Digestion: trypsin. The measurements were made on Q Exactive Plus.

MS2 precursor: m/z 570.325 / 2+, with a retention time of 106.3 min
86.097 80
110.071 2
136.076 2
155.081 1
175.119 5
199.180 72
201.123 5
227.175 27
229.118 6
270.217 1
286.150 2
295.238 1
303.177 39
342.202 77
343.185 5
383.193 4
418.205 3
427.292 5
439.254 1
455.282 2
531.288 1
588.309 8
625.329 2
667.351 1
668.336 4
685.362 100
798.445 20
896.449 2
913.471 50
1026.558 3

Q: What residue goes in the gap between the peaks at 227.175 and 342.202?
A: That is a gap of 115.027, so it matches aspartate (D) (residue mass 115.027).

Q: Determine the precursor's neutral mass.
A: 1138.635 Da, the result of (m/z minus 1.00728) times 2.

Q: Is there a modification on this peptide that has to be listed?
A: Nope.

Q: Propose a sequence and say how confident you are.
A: {"LIDLPGLDQR": "almost certain"}

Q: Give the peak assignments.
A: {"immonium L/I": 86.097, "internal PG": 155.081, "y1": 175.119, "a2": 199.180, "internal ID-CO": 201.123, "b2": 227.175, "internal ID": 229.118, "y2-NH3": 286.150, "y2": 303.177, "b3": 342.202, "y6++": 343.185, "internal DLPG": 383.193, "y3": 418.205, "a4": 427.292, "internal IDLP": 439.254, "b4": 455.282, "y4": 531.288, "y5": 588.309, "y6-H2O": 667.351, "y6-NH3": 668.336, "y6": 685.362, "y7": 798.445, "y8-NH3": 896.449, "y8": 913.471, "y9": 1026.558}

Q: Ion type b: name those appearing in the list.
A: b2, b3 and b4.

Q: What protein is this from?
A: Dynamin-2B (DRP2B, Q9LQ55), residues 141 to 150; the same sequence is also encoded elsewhere (other genes: 3).

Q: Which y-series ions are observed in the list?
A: y1, y2, y3, y4, y5, y6, y7, y8 and y9.